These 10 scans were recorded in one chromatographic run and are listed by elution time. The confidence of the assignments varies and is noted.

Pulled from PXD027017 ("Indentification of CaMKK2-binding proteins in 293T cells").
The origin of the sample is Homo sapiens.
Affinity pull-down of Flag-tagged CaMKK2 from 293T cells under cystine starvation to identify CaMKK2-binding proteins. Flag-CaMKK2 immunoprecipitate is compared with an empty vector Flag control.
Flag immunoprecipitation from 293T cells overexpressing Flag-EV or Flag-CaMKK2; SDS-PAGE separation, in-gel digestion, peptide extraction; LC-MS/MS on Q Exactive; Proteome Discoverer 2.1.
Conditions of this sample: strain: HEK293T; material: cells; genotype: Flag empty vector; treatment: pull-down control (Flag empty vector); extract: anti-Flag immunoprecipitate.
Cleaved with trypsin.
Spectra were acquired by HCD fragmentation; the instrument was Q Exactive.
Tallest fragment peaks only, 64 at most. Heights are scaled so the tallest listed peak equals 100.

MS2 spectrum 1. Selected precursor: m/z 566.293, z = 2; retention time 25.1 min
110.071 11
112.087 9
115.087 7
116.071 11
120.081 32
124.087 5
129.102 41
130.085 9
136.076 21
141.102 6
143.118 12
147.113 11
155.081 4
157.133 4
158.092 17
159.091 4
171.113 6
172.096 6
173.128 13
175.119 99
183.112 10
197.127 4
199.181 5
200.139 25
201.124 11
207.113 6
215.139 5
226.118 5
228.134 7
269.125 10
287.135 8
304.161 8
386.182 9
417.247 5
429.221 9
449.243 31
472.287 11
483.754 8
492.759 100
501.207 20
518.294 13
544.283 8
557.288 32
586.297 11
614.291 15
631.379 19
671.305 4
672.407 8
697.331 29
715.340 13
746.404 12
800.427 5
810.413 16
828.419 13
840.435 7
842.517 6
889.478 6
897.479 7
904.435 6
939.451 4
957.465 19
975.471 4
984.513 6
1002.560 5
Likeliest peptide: no reliable match

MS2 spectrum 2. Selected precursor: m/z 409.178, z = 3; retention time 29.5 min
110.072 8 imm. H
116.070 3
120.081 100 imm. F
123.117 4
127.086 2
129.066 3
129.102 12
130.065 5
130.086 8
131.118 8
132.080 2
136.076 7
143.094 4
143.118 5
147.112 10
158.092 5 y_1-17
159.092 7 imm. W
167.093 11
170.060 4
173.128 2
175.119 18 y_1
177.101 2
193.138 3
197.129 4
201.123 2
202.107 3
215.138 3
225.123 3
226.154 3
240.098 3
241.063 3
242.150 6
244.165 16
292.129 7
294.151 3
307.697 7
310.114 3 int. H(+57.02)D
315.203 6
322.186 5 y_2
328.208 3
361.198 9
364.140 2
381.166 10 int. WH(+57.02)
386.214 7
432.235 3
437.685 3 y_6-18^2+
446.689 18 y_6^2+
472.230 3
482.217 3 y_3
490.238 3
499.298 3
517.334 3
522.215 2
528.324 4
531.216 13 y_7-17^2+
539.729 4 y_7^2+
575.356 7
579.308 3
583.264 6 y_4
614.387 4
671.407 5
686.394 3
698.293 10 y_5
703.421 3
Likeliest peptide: FWH(+57.02)DTC(+57.02)FR (prob. 0.75)

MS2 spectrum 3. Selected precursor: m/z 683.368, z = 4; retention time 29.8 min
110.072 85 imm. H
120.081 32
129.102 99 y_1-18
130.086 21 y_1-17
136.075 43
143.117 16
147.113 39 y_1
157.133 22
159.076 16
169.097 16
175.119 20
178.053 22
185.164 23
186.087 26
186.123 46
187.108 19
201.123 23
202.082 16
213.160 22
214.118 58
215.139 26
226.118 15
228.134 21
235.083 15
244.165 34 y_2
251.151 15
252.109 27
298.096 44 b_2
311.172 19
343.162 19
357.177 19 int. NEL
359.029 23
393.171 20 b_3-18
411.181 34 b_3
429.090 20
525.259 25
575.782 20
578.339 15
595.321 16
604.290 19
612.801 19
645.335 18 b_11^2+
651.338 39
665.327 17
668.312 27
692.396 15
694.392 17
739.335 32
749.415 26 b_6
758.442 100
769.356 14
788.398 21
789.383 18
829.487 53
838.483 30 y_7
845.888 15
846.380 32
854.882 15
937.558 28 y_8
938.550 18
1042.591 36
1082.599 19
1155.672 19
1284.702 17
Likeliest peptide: HC(+57.02)IPLKPSNELTNSTVVIDTHKPK as its M+2 isotope (prob. 0.85)
Monoisotopic mass: 2727.4378 Da; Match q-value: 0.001; Residues whose order the peaks leave open: H1-C2, P4-K6, P7-L11, T12-V16, I18-K22

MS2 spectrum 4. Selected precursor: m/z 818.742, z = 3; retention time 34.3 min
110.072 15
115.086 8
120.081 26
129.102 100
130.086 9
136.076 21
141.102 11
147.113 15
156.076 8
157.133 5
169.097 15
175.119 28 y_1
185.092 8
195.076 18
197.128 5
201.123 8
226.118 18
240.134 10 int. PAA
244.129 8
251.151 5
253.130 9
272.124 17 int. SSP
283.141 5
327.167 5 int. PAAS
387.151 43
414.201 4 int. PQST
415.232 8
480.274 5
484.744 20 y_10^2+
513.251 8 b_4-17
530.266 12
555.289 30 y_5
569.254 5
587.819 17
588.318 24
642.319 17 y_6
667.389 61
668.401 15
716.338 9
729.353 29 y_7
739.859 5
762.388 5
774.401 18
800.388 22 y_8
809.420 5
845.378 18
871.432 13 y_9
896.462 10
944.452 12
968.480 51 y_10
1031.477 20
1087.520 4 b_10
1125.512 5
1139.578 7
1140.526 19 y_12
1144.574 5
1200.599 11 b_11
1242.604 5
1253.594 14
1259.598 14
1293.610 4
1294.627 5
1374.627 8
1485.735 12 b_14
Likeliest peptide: KLC(+57.02)QPQSTGSLLGDPAASSPPGER as its M+1 isotope (prob. 0.90)
Monoisotopic mass: 2452.2016 Da; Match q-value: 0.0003; Residues whose order the peaks leave open: K1-S10, G13-D14, P20-E23

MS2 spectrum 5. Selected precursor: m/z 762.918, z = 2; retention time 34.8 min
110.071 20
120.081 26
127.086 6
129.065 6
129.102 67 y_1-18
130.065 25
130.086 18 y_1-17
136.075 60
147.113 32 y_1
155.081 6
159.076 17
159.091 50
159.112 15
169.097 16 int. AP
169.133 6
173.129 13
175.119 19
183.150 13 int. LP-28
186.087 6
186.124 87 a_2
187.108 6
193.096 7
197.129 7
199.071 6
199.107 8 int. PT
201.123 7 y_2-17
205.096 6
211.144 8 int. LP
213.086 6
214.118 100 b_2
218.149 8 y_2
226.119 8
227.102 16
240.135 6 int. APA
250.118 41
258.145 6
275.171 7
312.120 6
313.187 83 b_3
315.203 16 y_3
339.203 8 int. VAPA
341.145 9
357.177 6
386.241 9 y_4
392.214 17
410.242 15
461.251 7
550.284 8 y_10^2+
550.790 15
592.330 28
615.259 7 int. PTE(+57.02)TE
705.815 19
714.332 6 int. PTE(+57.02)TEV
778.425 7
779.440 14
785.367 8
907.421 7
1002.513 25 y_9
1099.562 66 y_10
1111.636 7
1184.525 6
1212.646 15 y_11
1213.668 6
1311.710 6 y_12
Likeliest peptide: NVVLPTE(+57.02)TEVAPAK (prob. 0.40) or NVVLPTETE(+57.02)VAPAK (prob. 0.35)

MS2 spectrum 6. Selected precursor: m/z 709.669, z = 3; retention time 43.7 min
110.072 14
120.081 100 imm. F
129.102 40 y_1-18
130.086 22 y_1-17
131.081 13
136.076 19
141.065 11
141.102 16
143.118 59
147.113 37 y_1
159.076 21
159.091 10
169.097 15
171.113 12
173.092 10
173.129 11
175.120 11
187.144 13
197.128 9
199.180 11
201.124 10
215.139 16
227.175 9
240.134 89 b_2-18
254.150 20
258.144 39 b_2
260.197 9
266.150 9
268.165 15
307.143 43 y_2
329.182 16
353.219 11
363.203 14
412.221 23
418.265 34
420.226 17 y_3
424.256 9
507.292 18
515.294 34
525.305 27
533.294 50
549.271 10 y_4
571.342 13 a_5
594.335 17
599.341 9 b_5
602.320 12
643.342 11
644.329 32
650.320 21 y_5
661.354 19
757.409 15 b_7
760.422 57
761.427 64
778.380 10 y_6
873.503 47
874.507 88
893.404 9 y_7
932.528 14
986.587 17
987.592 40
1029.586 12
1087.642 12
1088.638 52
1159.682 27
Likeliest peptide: KEDLISAFGTD(+57.02)DQTEIC(+57.02)K (prob. 0.65) or KEDLISAFGTDD(+57.02)QTEIC(+57.02)K (prob. 0.05)

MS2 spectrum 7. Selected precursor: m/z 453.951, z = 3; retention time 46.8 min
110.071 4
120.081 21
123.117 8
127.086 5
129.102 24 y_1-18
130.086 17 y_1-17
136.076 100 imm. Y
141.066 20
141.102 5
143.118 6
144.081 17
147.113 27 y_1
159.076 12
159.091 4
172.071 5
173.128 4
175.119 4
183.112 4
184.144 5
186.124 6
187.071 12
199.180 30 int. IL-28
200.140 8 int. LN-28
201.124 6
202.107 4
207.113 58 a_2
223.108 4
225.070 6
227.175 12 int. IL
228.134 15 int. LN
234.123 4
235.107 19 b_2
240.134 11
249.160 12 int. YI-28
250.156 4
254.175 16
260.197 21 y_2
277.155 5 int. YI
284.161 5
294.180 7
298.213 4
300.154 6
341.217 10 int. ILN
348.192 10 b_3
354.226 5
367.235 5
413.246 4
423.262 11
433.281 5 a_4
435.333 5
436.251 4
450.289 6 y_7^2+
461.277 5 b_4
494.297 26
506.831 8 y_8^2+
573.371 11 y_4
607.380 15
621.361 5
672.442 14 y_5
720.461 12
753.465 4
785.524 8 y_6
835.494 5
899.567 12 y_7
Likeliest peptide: AYILNLVK(+57.02)QIK (prob. 0.75)

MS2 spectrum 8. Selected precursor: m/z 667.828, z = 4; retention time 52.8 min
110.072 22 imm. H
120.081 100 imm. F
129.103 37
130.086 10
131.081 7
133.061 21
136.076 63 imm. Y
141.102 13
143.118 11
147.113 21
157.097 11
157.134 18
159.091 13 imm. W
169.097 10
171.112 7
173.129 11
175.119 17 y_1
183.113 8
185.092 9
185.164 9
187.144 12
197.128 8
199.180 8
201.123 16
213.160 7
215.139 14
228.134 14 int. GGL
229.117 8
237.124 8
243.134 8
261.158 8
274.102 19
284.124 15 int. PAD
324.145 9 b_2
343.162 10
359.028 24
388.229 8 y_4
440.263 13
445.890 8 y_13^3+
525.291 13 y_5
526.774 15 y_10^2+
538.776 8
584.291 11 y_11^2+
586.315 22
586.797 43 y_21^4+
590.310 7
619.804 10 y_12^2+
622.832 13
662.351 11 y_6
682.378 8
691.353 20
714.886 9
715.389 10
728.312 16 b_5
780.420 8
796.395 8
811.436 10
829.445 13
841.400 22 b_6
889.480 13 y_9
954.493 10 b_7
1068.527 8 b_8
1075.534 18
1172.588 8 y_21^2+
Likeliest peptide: HWQFELLNYTPADYGGLHHAAAR as its M+1 isotope (prob. 0.99)
Monoisotopic mass: 2666.2779 Da; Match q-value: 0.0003; Residues whose order the peaks leave open: H1-W2, Q3-E5, Y9-T10, G15-L17

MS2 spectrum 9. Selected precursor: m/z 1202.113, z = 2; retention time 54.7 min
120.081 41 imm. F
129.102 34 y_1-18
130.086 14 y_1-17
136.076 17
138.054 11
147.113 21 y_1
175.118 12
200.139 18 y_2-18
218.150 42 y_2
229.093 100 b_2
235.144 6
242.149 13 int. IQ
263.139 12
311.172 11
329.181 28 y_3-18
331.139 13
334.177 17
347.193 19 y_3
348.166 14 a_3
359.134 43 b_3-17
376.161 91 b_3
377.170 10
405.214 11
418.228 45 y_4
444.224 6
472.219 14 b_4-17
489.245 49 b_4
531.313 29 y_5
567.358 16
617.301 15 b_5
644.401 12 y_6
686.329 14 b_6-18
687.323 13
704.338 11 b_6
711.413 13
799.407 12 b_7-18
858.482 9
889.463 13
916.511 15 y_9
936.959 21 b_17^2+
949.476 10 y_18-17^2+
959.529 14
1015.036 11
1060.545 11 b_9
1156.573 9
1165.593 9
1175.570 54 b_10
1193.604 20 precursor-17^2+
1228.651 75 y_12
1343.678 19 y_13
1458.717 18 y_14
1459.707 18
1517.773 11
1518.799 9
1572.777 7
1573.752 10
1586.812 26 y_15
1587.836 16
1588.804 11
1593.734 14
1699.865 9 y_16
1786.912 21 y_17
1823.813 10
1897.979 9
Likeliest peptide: (+57.02)-NGFIQSLKDDPSQSANLLAEAK (prob. 0.70)

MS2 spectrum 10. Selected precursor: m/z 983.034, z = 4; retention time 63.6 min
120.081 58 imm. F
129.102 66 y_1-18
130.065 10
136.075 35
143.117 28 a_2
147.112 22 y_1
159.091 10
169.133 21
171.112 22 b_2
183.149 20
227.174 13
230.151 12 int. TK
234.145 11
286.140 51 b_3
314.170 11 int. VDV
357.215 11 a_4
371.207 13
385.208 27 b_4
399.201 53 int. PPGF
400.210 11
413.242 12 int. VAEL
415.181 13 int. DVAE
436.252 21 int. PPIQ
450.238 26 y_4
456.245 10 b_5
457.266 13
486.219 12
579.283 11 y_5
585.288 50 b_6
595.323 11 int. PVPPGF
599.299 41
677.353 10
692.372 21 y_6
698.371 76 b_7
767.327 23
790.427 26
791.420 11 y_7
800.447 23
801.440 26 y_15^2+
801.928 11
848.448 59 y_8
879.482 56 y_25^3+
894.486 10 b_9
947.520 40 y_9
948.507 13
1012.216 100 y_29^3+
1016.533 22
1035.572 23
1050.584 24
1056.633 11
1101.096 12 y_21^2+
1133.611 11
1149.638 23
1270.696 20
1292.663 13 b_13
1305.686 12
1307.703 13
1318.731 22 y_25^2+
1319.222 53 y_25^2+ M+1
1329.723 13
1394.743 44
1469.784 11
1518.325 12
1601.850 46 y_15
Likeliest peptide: AVDVAELPVPPGFPPIQGLEATKPTQQSLVGVLETAMK as its M+1 isotope (prob. 0.35) or AVDVAELPVPPGFPPIQ(+0.98)GLEATKPTQQSLVGVLETAMK (prob. 0.35) or AVDVAELPVPPGFPPIQGLEATKPTQ(+0.98)QSLVGVLETAMK (prob. 0.05)